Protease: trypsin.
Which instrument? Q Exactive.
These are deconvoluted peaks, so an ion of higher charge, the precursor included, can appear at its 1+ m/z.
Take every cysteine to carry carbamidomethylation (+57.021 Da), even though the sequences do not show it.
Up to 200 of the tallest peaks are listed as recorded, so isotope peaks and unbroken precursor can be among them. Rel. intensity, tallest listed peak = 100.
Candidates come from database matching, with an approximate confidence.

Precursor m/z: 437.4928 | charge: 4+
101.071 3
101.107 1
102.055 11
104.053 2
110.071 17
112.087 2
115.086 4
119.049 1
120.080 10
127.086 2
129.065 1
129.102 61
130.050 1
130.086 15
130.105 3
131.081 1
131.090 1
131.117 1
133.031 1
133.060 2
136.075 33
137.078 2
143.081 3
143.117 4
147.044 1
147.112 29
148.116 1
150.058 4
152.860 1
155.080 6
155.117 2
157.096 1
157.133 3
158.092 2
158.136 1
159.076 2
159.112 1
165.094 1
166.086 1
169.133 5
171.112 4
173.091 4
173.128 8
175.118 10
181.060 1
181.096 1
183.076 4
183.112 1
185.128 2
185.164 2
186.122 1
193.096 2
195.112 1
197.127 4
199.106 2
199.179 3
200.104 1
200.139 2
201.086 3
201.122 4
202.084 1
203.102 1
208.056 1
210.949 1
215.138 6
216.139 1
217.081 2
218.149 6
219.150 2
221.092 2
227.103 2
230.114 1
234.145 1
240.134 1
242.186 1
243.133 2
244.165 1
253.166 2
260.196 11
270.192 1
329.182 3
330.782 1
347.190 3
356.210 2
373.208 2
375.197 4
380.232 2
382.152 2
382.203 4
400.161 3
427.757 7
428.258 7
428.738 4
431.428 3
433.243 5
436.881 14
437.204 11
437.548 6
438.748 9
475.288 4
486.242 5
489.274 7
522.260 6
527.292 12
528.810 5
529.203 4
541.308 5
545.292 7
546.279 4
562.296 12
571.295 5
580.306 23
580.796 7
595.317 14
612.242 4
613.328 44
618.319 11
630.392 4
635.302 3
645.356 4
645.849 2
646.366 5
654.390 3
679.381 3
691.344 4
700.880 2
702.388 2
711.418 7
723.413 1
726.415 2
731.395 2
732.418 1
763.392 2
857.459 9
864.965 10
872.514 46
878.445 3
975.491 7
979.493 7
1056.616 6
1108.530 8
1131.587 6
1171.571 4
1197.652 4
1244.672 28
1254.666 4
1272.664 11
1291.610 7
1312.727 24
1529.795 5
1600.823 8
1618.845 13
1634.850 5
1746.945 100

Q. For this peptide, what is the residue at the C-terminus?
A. K = lysine.

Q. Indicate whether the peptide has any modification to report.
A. No, there is none to report.

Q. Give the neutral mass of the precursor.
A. 1745.942 Da, which is the difference m/z − 1.00728 multiplied by 4.

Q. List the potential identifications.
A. IRYEEQRPSLKEAK - near certain

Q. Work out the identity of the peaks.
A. [(147.112, "y1"), (218.149, "y2"), (347.190, "y3"), (475.288, "y4"), (1056.616, "y9"), (528.810, "y9++"), (545.292, "y13+++"), (270.192, "b2"), (562.296, "b4"), (691.344, "b5"), (975.491, "b7"), (580.306, "b9++"), (1272.664, "b10"), (700.880, "b11++"), (1529.795, "b12"), (1600.823, "b13"), (129.102, "y1-H2O"), (130.086, "y1-NH3"), (200.139, "y2-H2O"), (201.122, "y2-NH3"), (329.182, "y3-H2O"), (165.094, "y3-H2O++"), (253.166, "b2-NH3"), (127.086, "b2-NH3++"), (571.295, "b9-H2O++"), (1254.666, "b10-H2O"), (1244.672, "a10"), (433.243, "parent-NH3++++"), (1746.945, "parent"), (101.071, "immonium Q"), (101.107, "immonium K"), (102.055, "immonium E"), (112.087, "immonium R-NH3"), (136.075, "immonium Y"), (130.105, "y1-H2O 13C"), (131.090, "y1-NH3 13C"), (137.078, "immonium Y 13C"), (148.116, "y1 13C"), (219.150, "y2 13C")]

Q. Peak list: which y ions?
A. y1, y2, y3, y4, y9 and y13.